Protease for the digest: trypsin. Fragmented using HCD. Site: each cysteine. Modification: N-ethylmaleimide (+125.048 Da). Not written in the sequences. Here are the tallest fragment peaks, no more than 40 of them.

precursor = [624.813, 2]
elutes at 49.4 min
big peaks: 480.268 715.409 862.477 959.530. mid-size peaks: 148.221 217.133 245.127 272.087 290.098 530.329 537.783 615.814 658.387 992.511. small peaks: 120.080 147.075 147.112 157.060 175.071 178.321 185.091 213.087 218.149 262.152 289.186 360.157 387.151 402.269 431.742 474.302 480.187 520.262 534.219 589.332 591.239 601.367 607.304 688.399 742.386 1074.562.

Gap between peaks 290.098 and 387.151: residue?
Peak-to-peak difference 97.053; matches proline (P), residue mass 97.053.

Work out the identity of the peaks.
- y1+ +K, 147.112
- y2+ +A, 218.149
- y3+ +A, 289.186
- y4+ +L, 402.269
- y6+ +GA, 530.329
- y7+ +A, 601.367
- y8+ +G, 658.387
- y9+ +G, 715.409
- y10+ +F, 862.477
- y10++, 431.742
- y11+ +P, 959.530
- y11++, 480.268
- y12+ +D, 1074.562
- y12++, 537.783
- b2+ +SS, 175.071
- b3+ +D, 290.098
- b4+ +P, 387.151
- b5+ +F, 534.219
- b6+ +G, 591.239
- b2-H2O+, 157.060
- b3-H2O+, 272.087
- a2+, 147.075
- precursor-H2O++, 615.814
- internal-DP-CO, 185.091
- internal-DP, 213.087
- internal-PF-CO, 217.133
- internal-PF, 245.127
- internal-DPF, 360.157
- imm. F, 120.080

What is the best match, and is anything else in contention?
SSDPFGGAGALAAK, probability 99%

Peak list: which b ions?
b2, b3, b4, b5 and b6.

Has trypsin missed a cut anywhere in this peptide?
Missed cleavages: none.